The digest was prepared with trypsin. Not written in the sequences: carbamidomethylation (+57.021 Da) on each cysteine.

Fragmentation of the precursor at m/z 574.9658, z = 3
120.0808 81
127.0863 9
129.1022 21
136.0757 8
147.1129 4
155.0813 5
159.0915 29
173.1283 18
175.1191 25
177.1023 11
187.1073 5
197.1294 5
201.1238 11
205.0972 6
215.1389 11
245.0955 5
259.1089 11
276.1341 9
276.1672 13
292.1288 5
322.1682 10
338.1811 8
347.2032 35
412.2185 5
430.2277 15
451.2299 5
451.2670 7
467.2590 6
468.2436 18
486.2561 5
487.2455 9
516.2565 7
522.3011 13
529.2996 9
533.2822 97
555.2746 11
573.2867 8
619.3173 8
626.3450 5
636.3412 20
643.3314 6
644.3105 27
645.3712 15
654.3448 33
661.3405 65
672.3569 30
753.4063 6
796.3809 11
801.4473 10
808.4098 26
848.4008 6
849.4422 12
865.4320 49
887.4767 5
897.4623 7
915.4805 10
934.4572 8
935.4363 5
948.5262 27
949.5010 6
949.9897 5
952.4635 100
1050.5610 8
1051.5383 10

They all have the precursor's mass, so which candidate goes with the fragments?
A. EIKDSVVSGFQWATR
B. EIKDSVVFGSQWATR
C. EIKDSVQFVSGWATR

Pick A, EIKDSVVSGFQWATR. Count the b and y ions that match: 14 for A, 11 for B and 9 for C.

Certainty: 0.99
What each peak is: 175.1191: y1 +R, 276.1672: y2 +T, 347.2032: y3 +A, 533.2822: y4 +W, 661.3405: y5 +Q, 808.4098: y6 +F, 865.4320: y7 +G, 952.4635: y8 +S, 1051.5383: y9 +V, 619.3173: y11++ +SV, 486.2561: b4, 573.2867: b5 +S, 672.3569: b6 +V, 915.4805: b9 +VSG, 516.2565: y4-NH3, 643.3314: y5-H2O, 644.3105: y5-NH3, 322.1682: y5-H2O++, 848.4008: y7-NH3, 934.4572: y8-H2O, 935.4363: y8-NH3, 468.2436: b4-H2O, 555.2746: b5-H2O, 654.3448: b6-H2O, 753.4063: b7-H2O, 897.4623: b9-H2O, 215.1389: a2, 177.1023: int GF-CO, 187.1073: int SV, 205.0972: int GF, 276.1341: int FQ, 292.1288: int SGF, 430.2277: int KDSV, 120.0808: F immonium, 159.0915: W immonium